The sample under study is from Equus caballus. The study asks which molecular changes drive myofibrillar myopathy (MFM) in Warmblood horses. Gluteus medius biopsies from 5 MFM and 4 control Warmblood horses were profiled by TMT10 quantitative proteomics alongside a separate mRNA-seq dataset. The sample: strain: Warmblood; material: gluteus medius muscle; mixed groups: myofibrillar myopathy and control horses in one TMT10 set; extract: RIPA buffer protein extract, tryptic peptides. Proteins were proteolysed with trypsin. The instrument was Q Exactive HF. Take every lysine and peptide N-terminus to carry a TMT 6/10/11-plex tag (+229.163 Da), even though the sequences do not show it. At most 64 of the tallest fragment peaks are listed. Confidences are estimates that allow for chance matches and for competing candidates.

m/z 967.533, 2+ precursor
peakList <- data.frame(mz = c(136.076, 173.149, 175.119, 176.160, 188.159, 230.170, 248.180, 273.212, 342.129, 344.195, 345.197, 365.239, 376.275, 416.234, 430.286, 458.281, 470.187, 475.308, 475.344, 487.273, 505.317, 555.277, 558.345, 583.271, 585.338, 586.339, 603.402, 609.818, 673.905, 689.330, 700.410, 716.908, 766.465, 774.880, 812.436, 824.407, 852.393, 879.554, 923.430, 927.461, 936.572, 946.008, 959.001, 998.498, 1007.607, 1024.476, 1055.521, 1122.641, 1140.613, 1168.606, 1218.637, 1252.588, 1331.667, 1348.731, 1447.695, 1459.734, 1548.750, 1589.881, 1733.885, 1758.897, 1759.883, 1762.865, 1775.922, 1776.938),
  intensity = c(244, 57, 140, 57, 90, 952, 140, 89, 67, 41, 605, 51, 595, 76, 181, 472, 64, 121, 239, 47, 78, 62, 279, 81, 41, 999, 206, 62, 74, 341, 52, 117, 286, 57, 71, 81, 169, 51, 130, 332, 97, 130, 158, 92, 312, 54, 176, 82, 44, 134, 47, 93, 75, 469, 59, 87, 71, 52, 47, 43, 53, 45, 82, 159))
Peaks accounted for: 376.275 y1; 475.344 y2; 603.402 y3; 766.465 y4; 879.554 y5; 936.572 y6; 1007.607 y7; 1122.641 y8; 1348.731 y10; 1589.881 y12; 345.197 b1; 458.281 b2; 586.339 b3; 812.436 b5; 927.461 b6; 998.498 b7; 1055.521 b8; 1168.606 b9; 1331.667 b10; 1459.734 b11; 430.286 a2; 558.345 a3; 1140.613 a9; 342.129 int PED; 470.187 int QPED; 583.271 int PEDAGI; 136.076 immonium Y; 230.170 cleaved tag
Candidate peptides: {"DLQPEDAGIYQVK": "firm, 99%"}
Chemical formula: C81[13C]8H142N18[15N]2O27
Calculated mass: 1933.0562 Da
Backbone bonds with an ion: 11 of 12
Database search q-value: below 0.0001